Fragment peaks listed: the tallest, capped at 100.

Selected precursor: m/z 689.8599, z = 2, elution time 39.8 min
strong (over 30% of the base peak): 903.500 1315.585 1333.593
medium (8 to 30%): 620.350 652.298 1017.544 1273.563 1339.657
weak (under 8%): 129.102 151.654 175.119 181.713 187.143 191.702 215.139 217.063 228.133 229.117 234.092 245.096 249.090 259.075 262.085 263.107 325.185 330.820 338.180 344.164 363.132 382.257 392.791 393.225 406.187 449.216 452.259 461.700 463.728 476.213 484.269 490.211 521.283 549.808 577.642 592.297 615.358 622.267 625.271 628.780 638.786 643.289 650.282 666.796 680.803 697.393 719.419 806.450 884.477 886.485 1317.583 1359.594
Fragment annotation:
393.225  y3+ +RAF
521.283  y4+ +Q
620.350  y5+ +V
719.419  y6+ +V
806.450  y7+ +S
903.500  y8+ +P
452.259  y8++
1017.544  y9+ +N
215.139  b2+ +IT
476.213  b4+ +M(+15.99)N
886.485  y8-NH3+
344.164  b3-H2O+
187.143  a2+
363.132  int TM(+15.99)N
Best hit: ITM(+15.99)NPSVVQRAF
ID confidence: very strong, 99%
Could also be: none close
Formula: C60H99N17O18S; Theoretical neutral mass: 1377.7075 Da; Precursor error: -1.6 ppm; Share of listed intensity explained: 30%; Cleavages seen: 8 of 11; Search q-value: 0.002; Measured neutral mass: 1377.705 Da

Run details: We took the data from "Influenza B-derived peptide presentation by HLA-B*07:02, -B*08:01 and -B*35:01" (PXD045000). Sampled organism(s): Homo sapiens. Experimental condition: strain: C1R.B*07:02; material: B-lymphoblastoid cells; genotype: transfected with HLA-B*07:02; treatment: uninfected; extract: HLA class I peptides immunopurified with W6/32 antibody; fraction: pool 2. Enzyme field: none; sample not digested. The experiment used Q Exactive as its mass spectrometer.